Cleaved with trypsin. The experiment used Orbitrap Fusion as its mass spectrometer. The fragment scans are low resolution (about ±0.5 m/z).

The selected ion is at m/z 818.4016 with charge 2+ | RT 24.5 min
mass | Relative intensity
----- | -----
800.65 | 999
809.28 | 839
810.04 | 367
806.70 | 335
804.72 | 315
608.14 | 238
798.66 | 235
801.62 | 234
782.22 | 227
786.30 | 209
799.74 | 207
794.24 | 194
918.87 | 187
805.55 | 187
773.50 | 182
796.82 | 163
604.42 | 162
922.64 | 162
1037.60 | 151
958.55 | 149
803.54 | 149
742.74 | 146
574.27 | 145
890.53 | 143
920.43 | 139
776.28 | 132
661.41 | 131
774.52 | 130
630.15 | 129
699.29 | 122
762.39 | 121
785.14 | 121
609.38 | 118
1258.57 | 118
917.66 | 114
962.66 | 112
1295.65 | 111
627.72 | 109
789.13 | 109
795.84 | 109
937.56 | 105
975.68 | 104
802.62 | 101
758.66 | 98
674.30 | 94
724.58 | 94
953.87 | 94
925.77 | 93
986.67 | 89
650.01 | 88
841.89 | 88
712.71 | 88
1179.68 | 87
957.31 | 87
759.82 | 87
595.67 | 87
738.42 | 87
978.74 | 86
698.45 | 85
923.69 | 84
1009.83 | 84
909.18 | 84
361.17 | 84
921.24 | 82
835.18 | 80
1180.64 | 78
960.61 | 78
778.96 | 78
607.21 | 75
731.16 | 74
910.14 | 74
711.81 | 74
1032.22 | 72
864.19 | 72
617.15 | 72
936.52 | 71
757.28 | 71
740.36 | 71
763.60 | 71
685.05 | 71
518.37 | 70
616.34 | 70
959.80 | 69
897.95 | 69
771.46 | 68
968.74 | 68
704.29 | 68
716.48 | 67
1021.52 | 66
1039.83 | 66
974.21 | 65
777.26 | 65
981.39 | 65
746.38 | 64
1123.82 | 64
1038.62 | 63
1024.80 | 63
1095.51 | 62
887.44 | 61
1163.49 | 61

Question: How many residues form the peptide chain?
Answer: It has 15 residues.

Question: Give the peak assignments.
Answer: 361.17 = y3 +GER | 574.27 = y6 +GGV | 661.41 = y7 +S | 762.39 = y8 +T | 890.53 = y9 +Q | 1037.60 = y10 +F | 1295.65 = y12 +EE | 746.38 = b6 | 975.68 = b8 +QT | 958.55 = b8-NH3 | 1258.57 = b12-NH3 | 809.28 = prec-H2O^2 | 1038.62 = y10 13C

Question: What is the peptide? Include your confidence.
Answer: QLVEEFQTSGGVGER (very high)

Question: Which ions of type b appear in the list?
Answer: b6 and b8.

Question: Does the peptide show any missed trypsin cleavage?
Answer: Zero missed sites.

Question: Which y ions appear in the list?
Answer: y3, y6, y7, y8, y9, y10 and y12.